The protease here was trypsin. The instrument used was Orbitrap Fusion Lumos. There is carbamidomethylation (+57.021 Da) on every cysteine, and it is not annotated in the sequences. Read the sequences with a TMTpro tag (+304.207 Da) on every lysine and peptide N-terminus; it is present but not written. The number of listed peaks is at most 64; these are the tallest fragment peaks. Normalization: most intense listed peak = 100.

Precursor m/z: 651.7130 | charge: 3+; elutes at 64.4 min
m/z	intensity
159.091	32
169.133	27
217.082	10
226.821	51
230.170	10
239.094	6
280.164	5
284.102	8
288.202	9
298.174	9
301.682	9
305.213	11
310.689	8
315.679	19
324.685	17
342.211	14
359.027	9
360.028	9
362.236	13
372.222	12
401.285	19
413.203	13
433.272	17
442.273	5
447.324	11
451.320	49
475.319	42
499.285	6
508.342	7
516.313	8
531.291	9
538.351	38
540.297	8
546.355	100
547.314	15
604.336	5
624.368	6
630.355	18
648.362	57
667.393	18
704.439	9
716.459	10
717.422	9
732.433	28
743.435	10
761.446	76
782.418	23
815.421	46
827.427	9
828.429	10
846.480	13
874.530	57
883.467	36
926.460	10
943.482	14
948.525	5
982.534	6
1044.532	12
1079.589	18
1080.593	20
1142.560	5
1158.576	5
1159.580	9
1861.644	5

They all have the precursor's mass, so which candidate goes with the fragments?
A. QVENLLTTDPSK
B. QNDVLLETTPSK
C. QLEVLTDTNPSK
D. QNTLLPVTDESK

Best fit: D
Count of matched b and y ions: 3 for A, 4 for B, 4 for C and 13 for D.

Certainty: 0.90
Matched peaks: {"451.320": "y1", "538.351": "y2", "667.393": "y3", "782.418": "y4", "883.467": "y5", "982.534": "y6", "1079.589": "y7", "540.297": "y7^2+", "433.272": "b1", "547.314": "b2", "648.362": "b3", "761.446": "b4", "874.530": "b5", "531.291": "y7-H2O^2+", "630.355": "b3-H2O", "743.435": "b4-H2O", "280.164": "int PVT-H2O", "298.174": "int PVT", "413.203": "int PVTD", "305.213": "whole tag", "1080.593": "y7 13C"}